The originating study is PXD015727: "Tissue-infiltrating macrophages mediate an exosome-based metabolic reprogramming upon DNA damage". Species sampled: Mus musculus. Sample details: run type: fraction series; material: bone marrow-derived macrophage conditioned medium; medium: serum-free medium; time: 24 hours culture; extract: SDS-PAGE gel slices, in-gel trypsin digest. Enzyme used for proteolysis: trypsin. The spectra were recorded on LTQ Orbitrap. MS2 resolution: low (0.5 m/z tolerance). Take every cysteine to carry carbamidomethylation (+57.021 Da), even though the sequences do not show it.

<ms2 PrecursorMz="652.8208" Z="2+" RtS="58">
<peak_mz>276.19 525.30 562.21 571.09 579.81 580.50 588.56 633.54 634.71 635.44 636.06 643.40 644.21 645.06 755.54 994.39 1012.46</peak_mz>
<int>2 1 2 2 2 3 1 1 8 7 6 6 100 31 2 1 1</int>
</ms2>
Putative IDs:
1. QQEKEEKEEK [0.90]
Modifications: none; Chemical formula: C53H89N15O23; Theoretical neutral mass: 1303.6256 Da; Intensity explained: 61%; Backbone bonds with an ion: 2 of 9
Assignments:
276.19 y2
643.40 b5
644.21 prec-H2O²⁺